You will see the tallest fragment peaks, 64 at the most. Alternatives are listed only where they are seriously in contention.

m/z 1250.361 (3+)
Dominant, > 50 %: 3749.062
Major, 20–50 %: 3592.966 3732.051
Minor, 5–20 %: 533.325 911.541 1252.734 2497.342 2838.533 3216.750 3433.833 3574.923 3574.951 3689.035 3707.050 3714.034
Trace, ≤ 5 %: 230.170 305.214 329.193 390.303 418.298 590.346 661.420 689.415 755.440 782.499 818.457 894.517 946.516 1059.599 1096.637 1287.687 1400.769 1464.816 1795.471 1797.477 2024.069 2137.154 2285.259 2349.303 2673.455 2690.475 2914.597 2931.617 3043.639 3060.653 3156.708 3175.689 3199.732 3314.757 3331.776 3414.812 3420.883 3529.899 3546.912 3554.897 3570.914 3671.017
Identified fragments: y3 = 329.193; y7 = 782.499; y8 = 911.541; y11 = 1252.734; y13 = 1464.816; y18 = 2024.069; y19 = 2137.154; y21 = 2349.303; y24 = 2690.475; y26 = 2931.617; y27 = 3060.653; y29 = 3216.750; y30 = 3331.776; b1 = 418.298; b2 = 533.325; b3 = 590.346; b4 = 689.415; b5 = 818.457; b6 = 946.516; b7 = 1059.599; b9 = 1287.687; b10 = 1400.769; b18 = 2285.259; b20 = 2497.342; b23 = 2838.533; b28 = 3420.883; b30 = 3574.951; y8-NH3 = 894.517; y24-NH3 = 2673.455; y26-NH3 = 2914.597; y27-NH3 = 3043.639; y29-NH3 = 3199.732; y30-NH3 = 3314.757; a1 = 390.303; a4 = 661.420; prec = 3749.062; cleaved tag = 305.214
First choice: [TMTpro]-IDGVEQLNNILVIGMTNRPDLIDEALLRPGR
Posterior probability: 0.99
Share of listed intensity explained: 57%
Backbone bonds with an ion: 17 of 30
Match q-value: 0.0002
Order taken from the database: L11-V12, G14-R18, P19-D20, L21-D23, A25-R28, P29-G30

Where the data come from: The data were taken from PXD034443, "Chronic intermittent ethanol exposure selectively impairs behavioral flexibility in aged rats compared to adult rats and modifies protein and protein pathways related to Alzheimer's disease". Sample origin: Rattus norvegicus. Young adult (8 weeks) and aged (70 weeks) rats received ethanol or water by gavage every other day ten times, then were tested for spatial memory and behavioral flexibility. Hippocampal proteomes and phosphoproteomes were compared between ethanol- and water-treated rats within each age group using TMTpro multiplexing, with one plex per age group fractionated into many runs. Conditions of this sample: material: hippocampus; time: aged (70 weeks old at start); tmt mix: ethanol gavage and water gavage rats; fraction: 12. Protein cleavage by trypsin. The instrument in this experiment was Q Exactive HF.